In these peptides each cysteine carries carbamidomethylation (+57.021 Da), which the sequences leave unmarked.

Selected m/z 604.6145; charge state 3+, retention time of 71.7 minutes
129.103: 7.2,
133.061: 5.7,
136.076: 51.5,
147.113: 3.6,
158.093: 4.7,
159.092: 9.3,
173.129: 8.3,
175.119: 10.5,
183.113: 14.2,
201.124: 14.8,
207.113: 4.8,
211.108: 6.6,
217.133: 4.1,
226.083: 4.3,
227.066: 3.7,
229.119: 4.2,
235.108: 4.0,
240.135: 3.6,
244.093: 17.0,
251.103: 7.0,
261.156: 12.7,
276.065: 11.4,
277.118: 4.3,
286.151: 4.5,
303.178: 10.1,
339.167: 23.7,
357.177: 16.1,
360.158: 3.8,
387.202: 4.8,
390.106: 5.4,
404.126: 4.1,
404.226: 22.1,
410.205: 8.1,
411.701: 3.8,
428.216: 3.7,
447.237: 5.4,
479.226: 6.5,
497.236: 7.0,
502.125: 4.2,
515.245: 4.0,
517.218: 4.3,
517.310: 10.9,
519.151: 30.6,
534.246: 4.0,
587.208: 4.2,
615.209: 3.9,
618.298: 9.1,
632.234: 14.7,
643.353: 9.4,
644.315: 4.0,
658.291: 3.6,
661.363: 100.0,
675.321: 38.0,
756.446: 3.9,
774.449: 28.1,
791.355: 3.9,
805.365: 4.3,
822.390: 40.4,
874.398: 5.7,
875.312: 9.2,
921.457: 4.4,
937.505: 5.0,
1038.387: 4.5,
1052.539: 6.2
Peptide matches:
* DCNEIQDYLGSLTGAR - secure
Error: +3.4 ppm | Intensity explained: 57% | Observed mass: 1810.822 Da | Order not shown by the fragments: D1-C2, G10-S11, G14-A15
Peak assignments:
129.103: 7.2 <?>,
133.061: 5.7 <?>,
136.076: 51.5 <immonium Y>,
147.113: 3.6 <?>,
158.093: 4.7 <y1-17>,
159.092: 9.3 <?>,
173.129: 8.3 <internal SL-28>,
175.119: 10.5 <y1>,
183.113: 14.2 <internal SL-18>,
201.124: 14.8 <internal SL>,
207.113: 4.8 <?>,
211.108: 6.6 <?>,
217.133: 4.1 <?>,
226.083: 4.3 <internal NE-18>,
227.066: 3.7 <?>,
229.119: 4.2 <?>,
235.108: 4.0 <?>,
240.135: 3.6 <?>,
244.093: 17.0 <internal NE>,
251.103: 7.0 <?>,
261.156: 12.7 <?>,
276.065: 11.4 <b2>,
277.118: 4.3 <?>,
286.151: 4.5 <y3-17>,
303.178: 10.1 <y3>,
339.167: 23.7 <?>,
357.177: 16.1 <?>,
360.158: 3.8 <?>,
387.202: 4.8 <y4-17>,
390.106: 5.4 <b3>,
404.126: 4.1 <internal CNE>,
404.226: 22.1 <y4>,
410.205: 8.1 <?>,
411.701: 3.8 <?>,
428.216: 3.7 <?>,
447.237: 5.4 <?>,
479.226: 6.5 <?>,
497.236: 7.0 <?>,
502.125: 4.2 <b4-17>,
515.245: 4.0 <?>,
517.218: 4.3 <?>,
517.310: 10.9 <y5>,
519.151: 30.6 <b4>,
534.246: 4.0 <?>,
587.208: 4.2 <?>,
615.209: 3.9 <b5-17>,
618.298: 9.1 <?>,
632.234: 14.7 <b5>,
643.353: 9.4 <y7-18>,
644.315: 4.0 <?>,
658.291: 3.6 <?>,
661.363: 100.0 <y7>,
675.321: 38.0 <?>,
756.446: 3.9 <?>,
774.449: 28.1 <y8>,
791.355: 3.9 <?>,
805.365: 4.3 <?>,
822.390: 40.4 <?>,
874.398: 5.7 <?>,
875.312: 9.2 <?>,
921.457: 4.4 <?>,
937.505: 5.0 <y9>,
1038.387: 4.5 <b8>,
1052.539: 6.2 <y10>
Another precursor seems to contribute: EVQASFETVFGGNWNK (3+, m/z 604.96): y1 147.113, b2 229.119, y2 261.156, b3 357.177, b4 428.216, y3 447.237, b5 515.245, y5 618.298, y6 675.321, b7 791.355, y7 822.390, y8 921.457

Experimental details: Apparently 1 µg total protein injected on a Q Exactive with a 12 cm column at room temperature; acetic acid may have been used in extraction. enzyme=trypsin. Method used for fragmentation: HCD.